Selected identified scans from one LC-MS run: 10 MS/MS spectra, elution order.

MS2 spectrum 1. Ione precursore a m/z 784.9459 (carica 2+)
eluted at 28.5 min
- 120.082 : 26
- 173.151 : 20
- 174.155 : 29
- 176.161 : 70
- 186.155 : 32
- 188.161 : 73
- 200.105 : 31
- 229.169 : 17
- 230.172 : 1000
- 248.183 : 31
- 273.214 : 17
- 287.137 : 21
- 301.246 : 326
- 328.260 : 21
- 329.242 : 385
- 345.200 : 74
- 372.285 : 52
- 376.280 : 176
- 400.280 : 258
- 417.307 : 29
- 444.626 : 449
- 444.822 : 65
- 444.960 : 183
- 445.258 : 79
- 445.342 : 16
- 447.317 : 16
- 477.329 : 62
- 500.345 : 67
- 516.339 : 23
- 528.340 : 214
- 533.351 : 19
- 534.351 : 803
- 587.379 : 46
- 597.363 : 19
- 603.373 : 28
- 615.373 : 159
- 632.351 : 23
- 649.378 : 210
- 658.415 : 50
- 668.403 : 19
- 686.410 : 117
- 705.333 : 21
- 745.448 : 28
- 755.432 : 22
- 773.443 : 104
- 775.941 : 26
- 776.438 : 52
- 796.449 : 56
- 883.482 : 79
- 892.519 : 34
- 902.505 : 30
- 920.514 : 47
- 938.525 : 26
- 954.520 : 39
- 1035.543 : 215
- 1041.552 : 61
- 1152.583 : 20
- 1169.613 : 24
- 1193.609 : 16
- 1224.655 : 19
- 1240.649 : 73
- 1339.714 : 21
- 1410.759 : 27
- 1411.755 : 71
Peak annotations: 120.08 -> Imm-F, 200.11 -> internal-AQ, 230.17 -> intact tag, 287.14 -> internal-AQS, 301.25 -> a1, 329.24 -> b1, 372.29 -> a2, 376.28 -> y1, 400.28 -> b2, 477.33 -> y2, 500.35 -> a3, 516.34 -> y3-18, 528.34 -> b3, 534.35 -> y3, 587.38 -> a4, 597.36 -> b4-18, 615.37 -> b4, 632.35 -> y4-17, 649.38 -> y4, 658.42 -> a5, 668.40 -> b5-18, 686.41 -> b5, 745.45 -> a6, 755.43 -> b6-18, 773.44 -> b6, 775.94 -> precursor-18^2, 776.44 -> precursor-17^2, 796.45 -> y5, 883.48 -> y6, 892.52 -> a7, 902.51 -> b7-18, 920.51 -> b7, 954.52 -> y7, 1035.54 -> b8, 1041.55 -> y8, 1152.58 -> y9-17, 1169.61 -> y9, 1193.61 -> b10, 1240.65 -> y10
Leading candidate: [+229.1629]-VAQSASFN[+0.9840]GTK[+229.1629] [confident]
Formula: C63[13C]8H115N15[15N]2O22

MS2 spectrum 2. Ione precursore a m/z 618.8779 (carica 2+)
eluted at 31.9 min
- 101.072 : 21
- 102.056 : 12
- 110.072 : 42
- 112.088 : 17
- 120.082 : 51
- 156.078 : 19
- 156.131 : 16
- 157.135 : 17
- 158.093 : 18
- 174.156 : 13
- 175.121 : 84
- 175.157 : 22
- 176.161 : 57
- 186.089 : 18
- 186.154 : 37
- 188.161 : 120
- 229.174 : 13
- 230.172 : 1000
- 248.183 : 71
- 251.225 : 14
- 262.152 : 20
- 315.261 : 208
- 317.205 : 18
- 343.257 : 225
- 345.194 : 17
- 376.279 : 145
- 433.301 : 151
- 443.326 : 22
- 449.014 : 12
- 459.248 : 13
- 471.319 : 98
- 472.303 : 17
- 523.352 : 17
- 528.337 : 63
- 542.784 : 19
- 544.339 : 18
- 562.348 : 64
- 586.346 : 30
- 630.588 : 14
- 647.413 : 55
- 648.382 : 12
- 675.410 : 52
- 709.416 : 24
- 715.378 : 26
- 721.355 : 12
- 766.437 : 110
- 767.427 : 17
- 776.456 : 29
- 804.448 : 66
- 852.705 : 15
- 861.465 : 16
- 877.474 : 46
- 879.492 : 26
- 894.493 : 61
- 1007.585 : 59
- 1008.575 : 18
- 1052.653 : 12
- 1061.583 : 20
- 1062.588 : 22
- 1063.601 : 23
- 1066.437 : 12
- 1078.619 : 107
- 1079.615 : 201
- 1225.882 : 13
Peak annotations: 101.07 -> Imm-Q, 102.06 -> Imm-E, 120.08 -> Imm-F, 230.17 -> intact tag, 315.26 -> a1, 343.26 -> b1, 376.28 -> y1, 433.30 -> y2, 443.33 -> a2, 471.32 -> b2, 528.34 -> b3, 544.34 -> y3-18, 562.35 -> y3, 647.41 -> a4, 675.41 -> b4, 709.42 -> y4, 766.44 -> y5, 776.46 -> a5, 804.45 -> b5, 861.47 -> b6, 877.47 -> y6-17, 894.49 -> y6
Leading candidate: [+229.1629]-LQGFEGK[+229.1629] [confident]
Formula: C51[13C]8H95N11[15N]2O15; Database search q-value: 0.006

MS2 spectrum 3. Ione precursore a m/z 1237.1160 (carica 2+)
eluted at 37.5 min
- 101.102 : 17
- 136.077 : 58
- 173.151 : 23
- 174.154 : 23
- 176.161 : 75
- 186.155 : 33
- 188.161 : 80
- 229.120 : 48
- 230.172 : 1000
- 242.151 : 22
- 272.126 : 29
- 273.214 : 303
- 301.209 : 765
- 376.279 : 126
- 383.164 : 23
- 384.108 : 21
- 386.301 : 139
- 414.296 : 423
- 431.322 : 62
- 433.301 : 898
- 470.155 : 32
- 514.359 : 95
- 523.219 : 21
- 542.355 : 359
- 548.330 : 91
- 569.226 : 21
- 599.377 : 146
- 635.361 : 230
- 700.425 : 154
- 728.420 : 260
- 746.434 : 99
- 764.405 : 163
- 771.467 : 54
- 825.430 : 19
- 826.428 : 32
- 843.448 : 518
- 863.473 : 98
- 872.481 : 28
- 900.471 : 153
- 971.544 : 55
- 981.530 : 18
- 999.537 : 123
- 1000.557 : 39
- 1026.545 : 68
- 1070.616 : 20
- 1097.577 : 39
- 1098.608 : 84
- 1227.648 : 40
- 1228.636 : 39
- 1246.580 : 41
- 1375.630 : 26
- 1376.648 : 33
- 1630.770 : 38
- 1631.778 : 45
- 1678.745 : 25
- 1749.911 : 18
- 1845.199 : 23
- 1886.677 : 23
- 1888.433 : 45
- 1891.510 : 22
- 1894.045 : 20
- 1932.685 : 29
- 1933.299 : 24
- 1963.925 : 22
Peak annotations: 136.08 -> Imm-Y, 229.12 -> internal-VE, 230.17 -> intact tag, 242.15 -> internal-LQ, 272.13 -> internal-N[+0.9840]GV, 273.21 -> a1, 301.21 -> b1, 376.28 -> y1, 384.11 -> internal-C[+45.9877]AY, 386.30 -> a2, 414.30 -> b2, 433.30 -> y2, 514.36 -> a3, 542.36 -> b3, 548.33 -> y3, 599.38 -> b4, 635.36 -> y4, 700.43 -> a5, 728.42 -> b5, 764.41 -> y5, 825.43 -> b6-18, 826.43 -> b6-17, 843.45 -> b6, 863.47 -> y6, 872.48 -> a7, 900.47 -> b7, 971.54 -> a8, 981.53 -> b8-18, 999.54 -> b8, 1026.55 -> y7, 1070.62 -> a9, 1097.58 -> y8, 1098.61 -> b9, 1227.65 -> b10, 1246.58 -> y9, 1375.63 -> y10, 1376.65 -> b11, 1630.77 -> y13, 1631.78 -> y13+i
Leading candidate: [+229.1629]-ALQGEN[+0.9840]GVVEC[+45.9877]AYVESDGK[+229.1629] [probable]

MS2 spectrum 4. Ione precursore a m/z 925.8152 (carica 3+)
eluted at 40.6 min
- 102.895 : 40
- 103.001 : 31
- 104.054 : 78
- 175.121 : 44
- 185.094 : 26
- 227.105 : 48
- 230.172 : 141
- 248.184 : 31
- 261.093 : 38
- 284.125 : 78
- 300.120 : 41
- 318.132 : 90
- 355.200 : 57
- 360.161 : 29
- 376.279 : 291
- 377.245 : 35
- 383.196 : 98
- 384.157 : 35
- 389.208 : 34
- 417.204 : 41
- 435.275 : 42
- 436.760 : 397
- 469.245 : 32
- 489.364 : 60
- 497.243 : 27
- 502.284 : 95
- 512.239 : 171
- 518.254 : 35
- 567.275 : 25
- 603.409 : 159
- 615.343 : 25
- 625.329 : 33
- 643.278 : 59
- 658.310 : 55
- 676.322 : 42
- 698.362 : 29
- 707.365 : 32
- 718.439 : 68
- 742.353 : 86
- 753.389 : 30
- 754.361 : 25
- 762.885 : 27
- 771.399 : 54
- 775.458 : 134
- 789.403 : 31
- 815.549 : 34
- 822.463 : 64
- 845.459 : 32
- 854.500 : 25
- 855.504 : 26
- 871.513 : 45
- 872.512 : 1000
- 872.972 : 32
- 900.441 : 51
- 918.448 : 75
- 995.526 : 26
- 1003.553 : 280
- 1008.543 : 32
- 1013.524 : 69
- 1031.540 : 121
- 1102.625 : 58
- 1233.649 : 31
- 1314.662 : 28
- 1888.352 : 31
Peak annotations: 104.05 -> Imm-M, 185.09 -> b2-18, 227.11 -> internal-PE, 230.17 -> intact tag, 261.09 -> internal-EM, 284.13 -> internal-PEG, 300.12 -> b3-18, 318.13 -> b3, 360.16 -> internal-VEM, 376.28 -> y1, 383.20 -> internal-PEGV, 384.16 -> internal-PGDN, 389.21 -> a4, 417.20 -> b4, 436.76 -> y6^2, 489.36 -> y2, 497.24 -> internal-PGDNI, 502.28 -> y7^2, 512.24 -> internal-PEGVE, 518.25 -> b5, 603.41 -> y3, 643.28 -> internal-PEGVEM, 658.31 -> b7-18, 676.32 -> b7, 718.44 -> y4, 771.40 -> b8-18, 775.46 -> y5, 789.40 -> b8, 854.50 -> y6-18, 855.50 -> y6-18+i, 872.51 -> y6, 900.44 -> b9-18, 918.45 -> b9, 1003.55 -> y7, 1013.52 -> b10-18, 1031.54 -> b10, 1102.63 -> y8, 1314.66 -> b13
Leading candidate: TTDVTGTIELPEGVEMVMPGDNIK[+229.1629] [confident]
Formula: C116[13C]4H200N27[15N]O42S2; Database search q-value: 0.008

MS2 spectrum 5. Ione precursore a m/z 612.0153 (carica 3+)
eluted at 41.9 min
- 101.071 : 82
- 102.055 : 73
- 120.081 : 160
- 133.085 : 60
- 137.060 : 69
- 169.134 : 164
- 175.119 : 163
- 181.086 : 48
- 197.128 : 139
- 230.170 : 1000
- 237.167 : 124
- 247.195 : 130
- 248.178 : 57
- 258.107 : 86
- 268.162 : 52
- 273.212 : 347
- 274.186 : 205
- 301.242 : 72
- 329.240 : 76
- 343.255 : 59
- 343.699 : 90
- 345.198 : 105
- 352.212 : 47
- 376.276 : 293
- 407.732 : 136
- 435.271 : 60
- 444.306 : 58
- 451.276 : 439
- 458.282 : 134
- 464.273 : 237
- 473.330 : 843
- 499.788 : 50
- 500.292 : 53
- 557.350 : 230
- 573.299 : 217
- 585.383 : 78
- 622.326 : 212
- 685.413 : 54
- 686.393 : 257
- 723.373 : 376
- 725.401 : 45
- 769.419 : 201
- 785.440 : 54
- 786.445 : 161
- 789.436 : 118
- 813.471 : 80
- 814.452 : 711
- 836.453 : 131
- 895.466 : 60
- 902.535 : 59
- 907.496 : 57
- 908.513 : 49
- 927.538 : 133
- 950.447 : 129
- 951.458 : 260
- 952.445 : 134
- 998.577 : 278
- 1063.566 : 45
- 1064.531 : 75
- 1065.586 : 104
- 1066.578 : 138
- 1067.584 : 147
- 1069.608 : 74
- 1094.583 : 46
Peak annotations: 101.07 -> Imm-Q, 102.06 -> Imm-E, 230.17 -> intact tag, 237.17 -> y2^2, 345.20 -> b1, 376.28 -> y1, 458.28 -> b2, 473.33 -> y2, 557.35 -> b3, 622.33 -> y3, 686.39 -> b4, 723.37 -> y4, 814.45 -> b5, 836.45 -> y5, 907.50 -> y6, 927.54 -> b6, 998.58 -> b7
Leading candidate: [+229.1629]-N[+0.9840]LVEQIAITC[+45.9877]PK[+229.1629] [probable]

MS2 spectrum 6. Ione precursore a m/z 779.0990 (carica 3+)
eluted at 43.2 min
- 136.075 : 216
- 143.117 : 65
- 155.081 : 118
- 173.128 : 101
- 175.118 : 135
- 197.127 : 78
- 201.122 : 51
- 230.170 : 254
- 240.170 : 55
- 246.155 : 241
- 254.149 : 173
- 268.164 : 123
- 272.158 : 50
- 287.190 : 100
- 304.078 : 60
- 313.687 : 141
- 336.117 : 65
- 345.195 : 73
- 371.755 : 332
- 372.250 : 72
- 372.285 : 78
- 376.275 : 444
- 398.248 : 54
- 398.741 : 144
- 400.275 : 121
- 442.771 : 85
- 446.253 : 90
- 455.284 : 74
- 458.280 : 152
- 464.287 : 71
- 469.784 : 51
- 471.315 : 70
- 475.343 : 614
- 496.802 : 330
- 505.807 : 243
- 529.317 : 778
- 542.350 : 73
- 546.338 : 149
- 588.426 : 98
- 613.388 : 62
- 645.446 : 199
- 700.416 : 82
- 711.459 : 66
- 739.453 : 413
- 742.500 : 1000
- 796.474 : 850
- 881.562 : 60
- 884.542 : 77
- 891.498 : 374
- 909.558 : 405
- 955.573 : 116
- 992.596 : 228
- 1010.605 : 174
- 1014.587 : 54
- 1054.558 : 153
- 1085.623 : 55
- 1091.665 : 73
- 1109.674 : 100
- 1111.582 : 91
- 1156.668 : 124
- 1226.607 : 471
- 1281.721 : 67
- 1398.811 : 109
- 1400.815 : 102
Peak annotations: 136.08 -> Imm-Y, 155.08 -> internal-PG, 173.13 -> internal-TV-28, 201.12 -> internal-TV, 230.17 -> intact tag, 254.15 -> internal-GIT-18, 268.16 -> internal-PLG, 272.16 -> internal-GIT, 304.08 -> internal-C[+45.9877]PG, 336.12 -> internal-N[+0.9840]GY, 345.20 -> b1, 371.76 -> y5^2, 376.28 -> y1, 446.25 -> y6^2, 458.28 -> b2, 475.34 -> y2, 529.32 -> b3, 588.43 -> y3, 645.45 -> y4, 711.46 -> a5, 739.45 -> b5, 742.50 -> y5, 796.47 -> b6, 881.56 -> a7, 891.50 -> y6, 909.56 -> b7, 992.60 -> b8-18, 1010.61 -> b8, 1054.56 -> y7, 1091.67 -> b9-18, 1109.67 -> b9, 1111.58 -> y8, 1226.61 -> y9, 1281.72 -> b11
Leading candidate: [+229.1629]-DLAPLGITVN[+0.9840]GYC[+45.9877]PGIVK[+229.1629] [probable]

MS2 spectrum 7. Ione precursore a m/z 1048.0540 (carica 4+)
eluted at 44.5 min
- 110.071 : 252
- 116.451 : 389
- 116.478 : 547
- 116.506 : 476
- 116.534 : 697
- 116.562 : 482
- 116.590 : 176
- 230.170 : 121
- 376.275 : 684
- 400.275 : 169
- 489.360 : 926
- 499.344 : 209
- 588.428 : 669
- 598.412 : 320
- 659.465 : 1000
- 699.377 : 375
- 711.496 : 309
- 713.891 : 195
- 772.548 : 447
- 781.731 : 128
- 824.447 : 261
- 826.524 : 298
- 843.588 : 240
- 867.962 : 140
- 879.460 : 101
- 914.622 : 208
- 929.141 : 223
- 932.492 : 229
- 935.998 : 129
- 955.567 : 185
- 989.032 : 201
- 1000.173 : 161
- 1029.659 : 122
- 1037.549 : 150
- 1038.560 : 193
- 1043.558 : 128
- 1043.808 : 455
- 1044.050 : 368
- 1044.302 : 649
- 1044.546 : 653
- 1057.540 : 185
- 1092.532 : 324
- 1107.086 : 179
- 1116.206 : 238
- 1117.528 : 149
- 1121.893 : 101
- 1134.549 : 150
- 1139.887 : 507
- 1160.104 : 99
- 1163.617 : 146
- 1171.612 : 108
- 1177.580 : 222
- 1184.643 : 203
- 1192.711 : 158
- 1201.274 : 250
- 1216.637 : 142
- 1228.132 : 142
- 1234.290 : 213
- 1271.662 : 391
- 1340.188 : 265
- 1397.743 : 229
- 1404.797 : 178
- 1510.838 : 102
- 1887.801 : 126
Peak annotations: 110.07 -> Imm-H, 230.17 -> intact tag, 376.28 -> y1, 400.28 -> b2, 489.36 -> y2, 499.34 -> b3, 588.43 -> y3, 598.41 -> b4, 659.47 -> y4, 711.50 -> b5, 772.55 -> y5, 824.45 -> b13^2, 826.52 -> b6, 843.59 -> y6, 867.96 -> b14^2, 879.46 -> y14^2, 914.62 -> y7, 932.49 -> b15^2, 936.00 -> y15^2, 955.57 -> b7, 989.03 -> b16^2, 1029.66 -> y8, 1038.56 -> b17^2, 1043.56 -> precursor-18^4, 1043.81 -> precursor-17^4, 1044.05 -> precursor-17^4+i, 1044.30 -> precursor-17^4+2i, 1044.55 -> precursor-17^4+3i, 1057.54 -> y17^2, 1107.09 -> y18^2, 1121.89 -> y28^3, 1160.10 -> b19^2, 1163.62 -> y19^2, 1184.64 -> b9, 1192.71 -> y9, 1216.64 -> b20^2, 1228.13 -> y20^2, 1271.66 -> y21^2, 1340.19 -> y22^2, 1397.74 -> b11, 1404.80 -> y11, 1510.84 -> b12
Leading candidate: [+229.1629]-AVVVLDENDNVLHSELVNEITTEPDYDAALAVLK[+229.1629], carrying a sodium ion in place of a proton (+21.982 Da) at an undetermined site [probable]

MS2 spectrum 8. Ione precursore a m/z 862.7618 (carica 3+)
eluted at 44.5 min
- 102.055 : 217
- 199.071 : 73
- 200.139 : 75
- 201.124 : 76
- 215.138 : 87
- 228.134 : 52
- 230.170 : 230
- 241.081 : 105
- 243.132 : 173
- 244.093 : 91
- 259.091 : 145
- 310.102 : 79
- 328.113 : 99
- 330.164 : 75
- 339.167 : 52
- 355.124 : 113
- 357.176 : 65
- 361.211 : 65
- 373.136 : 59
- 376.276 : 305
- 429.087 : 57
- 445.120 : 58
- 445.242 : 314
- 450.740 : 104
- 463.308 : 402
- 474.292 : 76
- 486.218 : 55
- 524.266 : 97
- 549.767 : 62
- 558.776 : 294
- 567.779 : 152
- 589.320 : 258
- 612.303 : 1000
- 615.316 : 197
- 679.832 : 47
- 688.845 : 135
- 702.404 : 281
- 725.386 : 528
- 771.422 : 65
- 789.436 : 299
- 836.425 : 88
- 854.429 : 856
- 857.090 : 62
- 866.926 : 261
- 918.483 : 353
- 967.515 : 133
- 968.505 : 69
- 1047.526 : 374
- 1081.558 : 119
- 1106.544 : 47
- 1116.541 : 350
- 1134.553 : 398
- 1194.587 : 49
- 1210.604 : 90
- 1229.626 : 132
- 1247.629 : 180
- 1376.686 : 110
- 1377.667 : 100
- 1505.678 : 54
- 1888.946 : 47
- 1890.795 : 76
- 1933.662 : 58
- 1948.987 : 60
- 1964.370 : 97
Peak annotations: 102.06 -> Imm-E, 200.14 -> internal-NI-28, 201.12 -> internal-LS, 215.14 -> internal-LE-28, 228.13 -> internal-NI, 230.17 -> intact tag, 241.08 -> internal-EE-18, 243.13 -> internal-LE, 244.09 -> internal-EN, 259.09 -> internal-EE, 330.16 -> internal-LSE, 339.17 -> internal-ENI-18, 355.12 -> internal-EEN-18, 357.18 -> internal-ENI, 361.21 -> b1, 373.14 -> internal-EEN, 376.28 -> y1, 463.31 -> y2, 474.29 -> b2, 486.22 -> internal-LEEN, 589.32 -> b3, 612.30 -> y3, 702.40 -> b4, 725.39 -> y4, 771.42 -> b5-18, 789.44 -> b5, 836.43 -> y5-18, 854.43 -> y5, 857.09 -> precursor-17^3, 918.48 -> b6, 967.52 -> y6, 1047.53 -> b7, 1081.56 -> y7, 1116.54 -> b8-18, 1134.55 -> b8, 1210.60 -> y8, 1229.63 -> b9-18, 1247.63 -> b9, 1376.69 -> b10
Leading candidate: [+229.1629]-MIDLSEESLEENIEIC[+45.9877]SK[+229.1629] [probable]

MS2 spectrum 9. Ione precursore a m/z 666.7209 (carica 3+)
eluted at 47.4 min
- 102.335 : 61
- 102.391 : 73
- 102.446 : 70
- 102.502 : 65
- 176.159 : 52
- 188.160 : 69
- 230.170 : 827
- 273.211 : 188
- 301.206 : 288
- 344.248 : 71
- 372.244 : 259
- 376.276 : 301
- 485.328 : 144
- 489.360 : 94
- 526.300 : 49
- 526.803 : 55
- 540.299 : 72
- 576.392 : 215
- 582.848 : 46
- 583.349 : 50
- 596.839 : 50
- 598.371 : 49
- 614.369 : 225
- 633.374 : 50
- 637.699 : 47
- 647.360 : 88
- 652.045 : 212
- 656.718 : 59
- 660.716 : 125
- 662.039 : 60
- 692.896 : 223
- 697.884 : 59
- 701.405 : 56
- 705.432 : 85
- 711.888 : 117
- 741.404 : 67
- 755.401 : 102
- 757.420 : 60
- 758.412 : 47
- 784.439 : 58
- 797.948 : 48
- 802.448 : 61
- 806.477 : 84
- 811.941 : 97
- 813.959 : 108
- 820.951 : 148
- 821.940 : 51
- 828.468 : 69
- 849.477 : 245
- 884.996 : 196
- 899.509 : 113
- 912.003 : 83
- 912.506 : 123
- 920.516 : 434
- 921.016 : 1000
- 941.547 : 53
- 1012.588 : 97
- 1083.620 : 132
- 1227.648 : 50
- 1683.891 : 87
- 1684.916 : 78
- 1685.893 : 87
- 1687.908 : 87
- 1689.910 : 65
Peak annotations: 230.17 -> intact tag, 273.21 -> a1, 301.21 -> b1, 344.25 -> a2, 372.24 -> b2, 376.28 -> y1, 485.33 -> b3, 489.36 -> y2, 576.39 -> y3, 614.37 -> b4, 660.72 -> precursor-18^3, 692.90 -> y11^2, 701.41 -> b5, 757.42 -> y12^2, 784.44 -> b6-18, 802.45 -> b6, 813.96 -> y13^2, 828.47 -> y5, 849.48 -> y14^2, 941.55 -> y6, 1012.59 -> y7, 1083.62 -> y8
Leading candidate: [+229.1629]-AALESTLAAITESLK[+229.1629] + a sodium ion in place of a proton (+21.982 Da) (site open) [probable]

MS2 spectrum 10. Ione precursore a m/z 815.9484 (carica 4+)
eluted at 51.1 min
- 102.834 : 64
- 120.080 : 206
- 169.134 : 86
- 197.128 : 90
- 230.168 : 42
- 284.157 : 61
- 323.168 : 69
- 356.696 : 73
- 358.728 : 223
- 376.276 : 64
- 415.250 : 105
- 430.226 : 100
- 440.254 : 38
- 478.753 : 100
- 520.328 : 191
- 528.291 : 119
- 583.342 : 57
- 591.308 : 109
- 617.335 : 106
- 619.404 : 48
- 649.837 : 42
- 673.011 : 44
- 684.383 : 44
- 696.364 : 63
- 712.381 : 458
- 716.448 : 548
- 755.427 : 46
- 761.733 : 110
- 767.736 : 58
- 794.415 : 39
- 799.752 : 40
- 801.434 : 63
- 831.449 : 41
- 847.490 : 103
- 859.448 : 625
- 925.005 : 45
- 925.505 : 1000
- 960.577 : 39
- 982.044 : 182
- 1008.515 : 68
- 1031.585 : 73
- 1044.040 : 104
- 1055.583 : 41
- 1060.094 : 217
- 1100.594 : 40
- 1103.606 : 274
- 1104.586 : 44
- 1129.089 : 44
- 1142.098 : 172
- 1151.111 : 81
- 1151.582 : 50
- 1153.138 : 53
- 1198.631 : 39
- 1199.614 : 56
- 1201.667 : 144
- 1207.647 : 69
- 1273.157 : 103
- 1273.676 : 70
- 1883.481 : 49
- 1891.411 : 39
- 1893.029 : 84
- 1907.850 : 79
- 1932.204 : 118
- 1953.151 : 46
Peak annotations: 120.08 -> Imm-F, 169.13 -> internal-PV-28, 197.13 -> internal-PV, 230.17 -> intact tag, 358.73 -> y5^2, 376.28 -> y1, 415.25 -> b2, 520.33 -> y3, 583.34 -> b4, 619.40 -> y4, 684.38 -> a5, 712.38 -> b5, 716.45 -> y5, 755.43 -> y12^2, 831.45 -> a6, 847.49 -> y6, 859.45 -> b6, 925.51 -> y15^2, 960.58 -> y7, 982.04 -> y16^2, 1031.59 -> y17^2, 1055.58 -> b8, 1060.09 -> y18^2, 1103.61 -> y19^2, 1153.14 -> y20^2, 1199.61 -> b10, 1201.67 -> y21^2
Leading candidate: [+229.1629]-GQPAEFPVSGVIPGWIEALTLMPVGSK[+229.1629] plus a sodium ion in place of a proton (+21.982 Da), site not determined [probable]

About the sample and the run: The peptides result from digestion with trypsin. MS/MS fragmentation: HCD.